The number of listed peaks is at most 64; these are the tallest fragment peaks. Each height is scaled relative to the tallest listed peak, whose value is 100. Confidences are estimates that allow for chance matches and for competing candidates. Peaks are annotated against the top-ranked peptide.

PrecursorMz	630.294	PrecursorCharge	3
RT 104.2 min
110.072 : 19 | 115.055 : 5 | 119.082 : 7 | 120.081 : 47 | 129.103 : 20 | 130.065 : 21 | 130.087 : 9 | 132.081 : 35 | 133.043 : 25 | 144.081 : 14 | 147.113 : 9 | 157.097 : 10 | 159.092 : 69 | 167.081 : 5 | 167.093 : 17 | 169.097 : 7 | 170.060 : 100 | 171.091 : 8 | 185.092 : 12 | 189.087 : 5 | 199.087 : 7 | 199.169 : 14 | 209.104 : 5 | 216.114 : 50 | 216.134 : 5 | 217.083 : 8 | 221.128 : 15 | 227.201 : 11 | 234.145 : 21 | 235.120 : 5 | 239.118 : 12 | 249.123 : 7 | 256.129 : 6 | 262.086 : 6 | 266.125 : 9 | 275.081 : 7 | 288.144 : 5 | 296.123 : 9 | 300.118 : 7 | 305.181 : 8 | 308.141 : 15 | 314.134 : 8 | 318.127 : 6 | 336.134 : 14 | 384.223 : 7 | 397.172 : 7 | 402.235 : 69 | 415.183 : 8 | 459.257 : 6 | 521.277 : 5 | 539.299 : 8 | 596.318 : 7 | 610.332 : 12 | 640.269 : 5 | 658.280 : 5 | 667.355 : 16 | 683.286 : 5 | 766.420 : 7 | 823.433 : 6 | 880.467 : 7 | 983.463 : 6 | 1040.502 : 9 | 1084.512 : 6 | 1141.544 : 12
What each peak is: immonium H (110.072), immonium F (120.081), y1-H2O (129.103), y1-NH3 (130.087), immonium C(cam) (133.043), y1 (147.113), immonium W (159.092), y2-H2O (216.134), y2 (234.145), int. PAS (256.129), b2-H2O (266.125), int. PSE-H2O (296.123), y3 (305.181), int. PSE (314.134), y4-H2O (384.223), y4 (402.235), int. PSET (415.183), y5 (596.318), y6 (667.355), y7 (766.420), y8 (880.467), y9 (1040.502), y10 (1141.544)
What it could be:
1. WPSETFTC(+57.02)NVAH(+57.02)PASK | 70%
2. something else | 30%
Observed mass: 1887.860 Da

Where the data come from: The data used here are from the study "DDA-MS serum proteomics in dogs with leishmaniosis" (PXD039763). The sample material stems from Canis lupus familiaris. Conditions of this sample: material: serum; extract: SCX elution 100 mM NH4HCO3. The digesting enzyme was trypsin. Note that the instrument was Q Exactive.